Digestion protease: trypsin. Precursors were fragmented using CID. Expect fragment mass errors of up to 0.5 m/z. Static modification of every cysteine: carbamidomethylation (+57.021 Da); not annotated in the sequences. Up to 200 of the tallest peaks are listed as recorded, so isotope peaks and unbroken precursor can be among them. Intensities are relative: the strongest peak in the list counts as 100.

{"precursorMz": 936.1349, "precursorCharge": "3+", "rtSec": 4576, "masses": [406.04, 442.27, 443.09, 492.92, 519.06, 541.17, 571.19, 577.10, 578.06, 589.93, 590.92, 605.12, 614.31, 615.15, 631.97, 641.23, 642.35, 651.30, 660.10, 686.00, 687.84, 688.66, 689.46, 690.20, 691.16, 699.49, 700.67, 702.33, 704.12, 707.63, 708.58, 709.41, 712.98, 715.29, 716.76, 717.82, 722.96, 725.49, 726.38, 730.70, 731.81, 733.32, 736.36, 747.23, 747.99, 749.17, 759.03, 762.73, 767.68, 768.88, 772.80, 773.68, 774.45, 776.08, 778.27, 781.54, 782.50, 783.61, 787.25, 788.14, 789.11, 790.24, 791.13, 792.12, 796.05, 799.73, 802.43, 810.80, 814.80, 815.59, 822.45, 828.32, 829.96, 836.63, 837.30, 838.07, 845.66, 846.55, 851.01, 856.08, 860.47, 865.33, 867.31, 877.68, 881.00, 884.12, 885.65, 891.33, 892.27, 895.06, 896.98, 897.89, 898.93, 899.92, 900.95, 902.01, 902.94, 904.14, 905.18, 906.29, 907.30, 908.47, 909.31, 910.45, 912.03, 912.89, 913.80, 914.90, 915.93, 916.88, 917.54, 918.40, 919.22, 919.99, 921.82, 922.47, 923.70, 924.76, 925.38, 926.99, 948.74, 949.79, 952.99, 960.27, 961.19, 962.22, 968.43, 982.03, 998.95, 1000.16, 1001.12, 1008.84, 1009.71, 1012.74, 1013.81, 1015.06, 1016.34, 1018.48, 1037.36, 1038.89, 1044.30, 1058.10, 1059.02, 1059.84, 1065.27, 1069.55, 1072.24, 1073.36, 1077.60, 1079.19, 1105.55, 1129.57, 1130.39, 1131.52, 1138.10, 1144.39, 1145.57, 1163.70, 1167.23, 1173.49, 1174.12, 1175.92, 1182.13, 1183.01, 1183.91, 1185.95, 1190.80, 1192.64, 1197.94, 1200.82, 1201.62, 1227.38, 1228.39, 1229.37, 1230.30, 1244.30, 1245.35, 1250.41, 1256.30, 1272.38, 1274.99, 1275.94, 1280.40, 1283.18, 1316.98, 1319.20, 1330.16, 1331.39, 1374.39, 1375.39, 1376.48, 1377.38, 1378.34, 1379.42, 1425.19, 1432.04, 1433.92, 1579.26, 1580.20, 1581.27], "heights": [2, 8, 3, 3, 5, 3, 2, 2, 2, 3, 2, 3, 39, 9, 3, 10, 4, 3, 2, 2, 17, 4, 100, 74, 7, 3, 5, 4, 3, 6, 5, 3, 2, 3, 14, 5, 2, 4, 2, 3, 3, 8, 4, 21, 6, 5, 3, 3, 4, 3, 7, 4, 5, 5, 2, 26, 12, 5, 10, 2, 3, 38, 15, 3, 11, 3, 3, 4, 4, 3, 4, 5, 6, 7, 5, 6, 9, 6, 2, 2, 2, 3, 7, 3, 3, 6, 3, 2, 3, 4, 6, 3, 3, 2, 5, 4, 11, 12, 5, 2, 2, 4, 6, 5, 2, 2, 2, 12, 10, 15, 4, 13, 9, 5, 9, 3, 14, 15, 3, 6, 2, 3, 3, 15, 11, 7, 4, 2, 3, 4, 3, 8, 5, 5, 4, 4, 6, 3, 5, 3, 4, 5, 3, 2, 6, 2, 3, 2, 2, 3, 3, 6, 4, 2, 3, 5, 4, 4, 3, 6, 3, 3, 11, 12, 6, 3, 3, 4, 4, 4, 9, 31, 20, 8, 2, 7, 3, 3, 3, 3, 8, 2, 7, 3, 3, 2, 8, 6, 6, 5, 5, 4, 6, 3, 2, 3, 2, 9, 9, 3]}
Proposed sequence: IGHCNQANNM(ox)YLFPGIGLGTLLSGSR (confidence 99%)
Molecular formula: C121H192N36O37S2; Calculated mass: 2805.3691 Da; Precursor error: +4.9 ppm; Matched intensity: 19%; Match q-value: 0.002
Identified fragments:
406.04	y4
519.06	y5
614.31	y13(2+)
687.84	y14(2+)
716.76	b12(2+)
733.32	y7
790.24	y8
791.13	y8 iso1
914.90	b16-H2O(2+)
923.70	b16(2+)
960.27	y10
961.19	y10 iso1
1008.84	b18(2+)
1227.38	y13
1228.39	y13 iso1